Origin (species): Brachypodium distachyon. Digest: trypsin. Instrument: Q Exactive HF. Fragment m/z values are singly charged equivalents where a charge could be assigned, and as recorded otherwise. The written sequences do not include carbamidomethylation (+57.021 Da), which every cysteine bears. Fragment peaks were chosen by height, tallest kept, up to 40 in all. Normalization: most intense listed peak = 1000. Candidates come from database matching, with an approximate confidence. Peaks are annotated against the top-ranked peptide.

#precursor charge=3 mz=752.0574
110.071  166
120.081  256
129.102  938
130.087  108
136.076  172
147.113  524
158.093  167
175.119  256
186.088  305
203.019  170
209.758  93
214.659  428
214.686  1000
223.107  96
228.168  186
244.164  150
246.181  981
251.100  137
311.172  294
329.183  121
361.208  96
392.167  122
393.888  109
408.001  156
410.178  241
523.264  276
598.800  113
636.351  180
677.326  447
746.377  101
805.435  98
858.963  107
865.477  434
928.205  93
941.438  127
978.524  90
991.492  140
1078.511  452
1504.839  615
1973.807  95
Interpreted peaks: 110.07: Imm-H, 120.08: Imm-F, 129.10: y1-H2O, 130.09: y1-NH3, 136.08: Imm-Y, 147.11: y1, 158.09: a2, 186.09: b2, 228.17: y2-H2O, 246.18: y2, 361.21: y3, 392.17: b4-H2O, 410.18: b4, 523.26: b5, 636.35: b6, 746.38: parent-NH3+++, 865.48: y8
ID: NASHLLKYDSM(ox)LGTFKADVK
Chance of being right: 90%
Competing matches: none close
Molecular formula: C100H160N26O31S
Calculated monoisotopic mass: 2253.1464 Da
Error: +1.8 ppm
Explained intensity: 49%
Backbone bonds with an ion: 8 of 19
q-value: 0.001
From protein: Glyceraldehyde-3-phosphate dehydrogenase (LOC100829538, A0A0Q3LKL4)
Protein positions: 120-139
Neutral mass: 2253.150 Da
Order not shown by the fragments: N1-A2, S3-H4, K7-L12, G13-A17